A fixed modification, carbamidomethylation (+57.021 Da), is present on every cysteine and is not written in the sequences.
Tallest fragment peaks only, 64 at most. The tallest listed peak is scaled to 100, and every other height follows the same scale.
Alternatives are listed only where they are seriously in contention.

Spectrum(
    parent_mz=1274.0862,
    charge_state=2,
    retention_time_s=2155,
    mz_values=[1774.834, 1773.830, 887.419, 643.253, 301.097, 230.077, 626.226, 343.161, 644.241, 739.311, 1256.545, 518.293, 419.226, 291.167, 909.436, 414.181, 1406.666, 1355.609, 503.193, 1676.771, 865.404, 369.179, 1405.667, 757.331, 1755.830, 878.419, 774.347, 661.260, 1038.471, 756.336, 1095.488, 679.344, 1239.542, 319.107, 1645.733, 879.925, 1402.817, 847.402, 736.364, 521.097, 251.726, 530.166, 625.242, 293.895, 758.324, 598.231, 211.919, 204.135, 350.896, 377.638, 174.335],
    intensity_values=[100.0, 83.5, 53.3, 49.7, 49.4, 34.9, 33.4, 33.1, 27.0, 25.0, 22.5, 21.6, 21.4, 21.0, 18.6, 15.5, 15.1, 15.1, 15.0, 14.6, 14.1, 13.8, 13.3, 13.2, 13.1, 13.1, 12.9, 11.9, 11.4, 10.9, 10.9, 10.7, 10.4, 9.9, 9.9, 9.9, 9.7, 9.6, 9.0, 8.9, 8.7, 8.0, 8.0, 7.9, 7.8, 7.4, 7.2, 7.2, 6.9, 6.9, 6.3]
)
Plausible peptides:
- DNICGTIPPSSPNVTEEW(diox)VGASGK - fairly confident, 90%
Mods: dioxidation on W18; Chemical formula: C107H167N29O41S; Mass error: -0.6 ppm; Cleavages seen: 14 of 23; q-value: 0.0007; Protein: Hypothetical lipoprotein (Fjoh_2510, A5FGY9); Position in protein: 101-124; Taxon: Flavobacterium johnsoniae
Marked peaks: 1774.834 (y17 13C); 1773.830 (y17); 887.419 (y17++); 643.253 (b6-H2O); 301.097 (internal-CGT-H2O); 230.077 (b2); 343.161 (b3); 644.241 (b6-NH3); 518.293 (y6); 419.226 (y5); 291.167 (y3); 1406.666 (y13 13C); 503.193 (b4); 1676.771 (y16); 865.404 (y8); 369.179 (internal-PPSS); 1405.667 (y13); 1755.830 (y17-H2O); 878.419 (y17-H2O++); 774.347 (b7); 661.260 (b6); 756.336 (b7-H2O); 1095.488 (y10); 319.107 (internal-CGT); 847.402 (y8-H2O); 736.364 (y7); 204.135 (y2)

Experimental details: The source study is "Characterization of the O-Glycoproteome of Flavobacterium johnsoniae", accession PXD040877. Species: Flavobacterium johnsoniae UW101. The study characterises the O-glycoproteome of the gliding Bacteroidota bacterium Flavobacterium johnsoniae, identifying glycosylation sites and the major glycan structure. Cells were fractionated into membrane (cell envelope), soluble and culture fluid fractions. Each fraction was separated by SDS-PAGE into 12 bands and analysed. Recorded for this sample: strain: UW101; extract: SDS-PAGE gel bands, trypsin digest. Proteolysis was carried out with trypsin. The data come from Orbitrap Fusion Lumos.